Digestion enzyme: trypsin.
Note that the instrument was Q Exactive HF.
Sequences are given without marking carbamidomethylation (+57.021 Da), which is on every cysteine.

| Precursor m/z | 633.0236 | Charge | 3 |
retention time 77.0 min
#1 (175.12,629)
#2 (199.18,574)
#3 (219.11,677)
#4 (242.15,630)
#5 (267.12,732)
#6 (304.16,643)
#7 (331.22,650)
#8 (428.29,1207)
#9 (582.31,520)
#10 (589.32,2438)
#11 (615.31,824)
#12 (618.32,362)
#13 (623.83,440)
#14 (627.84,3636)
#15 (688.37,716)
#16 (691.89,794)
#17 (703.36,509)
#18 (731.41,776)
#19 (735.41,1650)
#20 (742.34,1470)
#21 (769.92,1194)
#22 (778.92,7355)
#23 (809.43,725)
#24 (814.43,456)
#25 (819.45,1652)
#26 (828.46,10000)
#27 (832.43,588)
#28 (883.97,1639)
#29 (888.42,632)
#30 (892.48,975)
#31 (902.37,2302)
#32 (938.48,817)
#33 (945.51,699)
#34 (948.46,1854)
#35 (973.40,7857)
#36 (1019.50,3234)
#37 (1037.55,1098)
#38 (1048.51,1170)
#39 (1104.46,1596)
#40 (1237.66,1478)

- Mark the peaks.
  y1 at 175.12, y2 at 331.22, y5 at 688.37, y10^2+ at 627.84, y11^2+ at 691.89, y12^2+ at 735.41, y13^2+ at 778.92, y14^2+ at 828.46, y15^2+ at 892.48, b2 at 242.15, y10-17 at 1237.66, y13-18^2+ at 769.92, y14-18^2+ at 819.45, y15-17^2+ at 883.97

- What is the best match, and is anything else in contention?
  IQVSSKPIQLDEIDRR
Assignment confidence: 0.99
Apparently also in the isolation window: VFAGCLDNTIR (2+), giving y5 at 618.32, y6 at 731.41, y8 at 948.46, y9 at 1019.50